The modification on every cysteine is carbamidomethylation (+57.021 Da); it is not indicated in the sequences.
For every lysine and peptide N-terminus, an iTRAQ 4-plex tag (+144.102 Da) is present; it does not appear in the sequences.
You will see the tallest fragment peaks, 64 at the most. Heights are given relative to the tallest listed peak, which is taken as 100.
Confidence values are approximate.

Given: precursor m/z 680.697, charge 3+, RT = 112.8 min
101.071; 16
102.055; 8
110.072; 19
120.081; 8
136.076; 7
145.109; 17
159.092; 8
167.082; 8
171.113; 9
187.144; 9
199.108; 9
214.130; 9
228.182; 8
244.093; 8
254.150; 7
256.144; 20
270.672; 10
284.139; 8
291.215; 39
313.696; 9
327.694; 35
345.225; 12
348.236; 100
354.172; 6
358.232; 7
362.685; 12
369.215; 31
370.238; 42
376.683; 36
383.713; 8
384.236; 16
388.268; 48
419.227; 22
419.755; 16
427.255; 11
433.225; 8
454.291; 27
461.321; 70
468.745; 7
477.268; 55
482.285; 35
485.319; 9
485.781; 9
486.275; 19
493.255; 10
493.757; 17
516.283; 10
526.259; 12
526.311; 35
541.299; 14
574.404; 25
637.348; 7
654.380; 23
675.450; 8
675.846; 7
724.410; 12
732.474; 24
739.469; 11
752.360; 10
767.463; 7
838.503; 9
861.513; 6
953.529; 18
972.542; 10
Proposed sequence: GRS[Phospho]LNIADQEGTLLGK (firm, 99%)
Mods: phosphorylation on S3
Formula: C78[13C]6H147N24[15N]2O30P
Calculated monoisotopic mass: 2039.0656 Da
Explained intensity: 56%
Cleavages seen: 12 of 15
Protein's organism: Mus musculus
Order not fixed by the main ion series: G1-R2, S3-N5
Explained peaks: 101.071 (Q immonium) | 102.055 (E immonium) | 145.109 (intact tag) | 171.113 (internal-LG) | 214.130 (b3-H3PO4²⁺) | 244.093 (internal-DQ) | 270.672 (b4-H3PO4²⁺) | 291.215 (y1) | 327.694 (b5-H3PO4²⁺) | 348.236 (y2) | 358.232 (b2) | 376.683 (b5²⁺) | 384.236 (b6-H3PO4²⁺) | 419.755 (b7-H3PO4²⁺) | 427.255 (b3-H3PO4) | 433.225 (b6²⁺) | 461.321 (y3) | 468.745 (b7²⁺) | 477.268 (b8-H3PO4²⁺) | 526.259 (b8²⁺) | 541.299 (b9-H3PO4²⁺) | 574.404 (y4) | 654.380 (b5-H3PO4) | 675.450 (y5) | 732.474 (y6) | 752.360 (b5) | 767.463 (b6-H3PO4) | 838.503 (b7-H3PO4) | 861.513 (y7) | 953.529 (b8-H3PO4) | 972.542 (y8-NH3)

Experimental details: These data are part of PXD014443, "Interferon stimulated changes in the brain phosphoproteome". Sample source (organism): Mus musculus. Experimental condition: material: primary astrocytes; extract: singly phosphorylated peptides; fraction: 2. The peptides result from digestion with trypsin. Spectrometer: Q Exactive.